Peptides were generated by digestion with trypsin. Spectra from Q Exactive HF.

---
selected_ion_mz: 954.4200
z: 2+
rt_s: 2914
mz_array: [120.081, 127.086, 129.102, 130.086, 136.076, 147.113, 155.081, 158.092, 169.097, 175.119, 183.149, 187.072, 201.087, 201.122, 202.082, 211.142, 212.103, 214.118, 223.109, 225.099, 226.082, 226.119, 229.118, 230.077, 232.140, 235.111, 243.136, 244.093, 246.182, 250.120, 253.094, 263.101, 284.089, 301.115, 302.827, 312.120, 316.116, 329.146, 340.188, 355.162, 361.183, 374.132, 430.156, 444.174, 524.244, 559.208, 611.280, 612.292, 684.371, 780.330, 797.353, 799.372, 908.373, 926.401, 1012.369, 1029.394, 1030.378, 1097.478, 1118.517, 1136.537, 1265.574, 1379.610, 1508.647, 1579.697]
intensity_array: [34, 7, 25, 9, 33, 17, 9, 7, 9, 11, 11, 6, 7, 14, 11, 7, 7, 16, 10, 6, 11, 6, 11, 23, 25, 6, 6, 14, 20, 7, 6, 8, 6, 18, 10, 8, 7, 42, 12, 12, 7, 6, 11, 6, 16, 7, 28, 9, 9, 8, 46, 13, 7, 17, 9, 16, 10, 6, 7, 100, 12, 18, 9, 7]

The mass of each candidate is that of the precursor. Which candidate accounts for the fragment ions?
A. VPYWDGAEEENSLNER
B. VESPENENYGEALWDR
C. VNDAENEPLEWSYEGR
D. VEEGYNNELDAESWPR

Answer: C
The number of matched b and y ions is 1 for A, 2 for B, 14 for C and 2 for D.

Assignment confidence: 0.99
Peak annotations:
y9 1136.537
y6 797.353
b3 329.146
immonium Y 136.076
y5 611.280
y2 232.140
internal-ND 230.077
internal-NDA 301.115
y11 1379.610
y7 926.401
b2 214.118
y4 524.244
internal-EN 244.093
internal-EPL 340.188
y10 1265.574
y1 175.119
internal-EN-H2O 226.082
internal-ND-CO 202.082
internal-PL-CO 183.149
internal-NDAE 430.156
y12 1508.647
b3-NH3 312.120
y6-NH3 780.330
y3 361.183
internal-AE 201.087
y1-NH3 158.092
y13 1579.697
y9-H2O 1118.517
internal-PL 211.142
internal-DAE 316.116
internal-DA 187.072
internal-AENE 444.174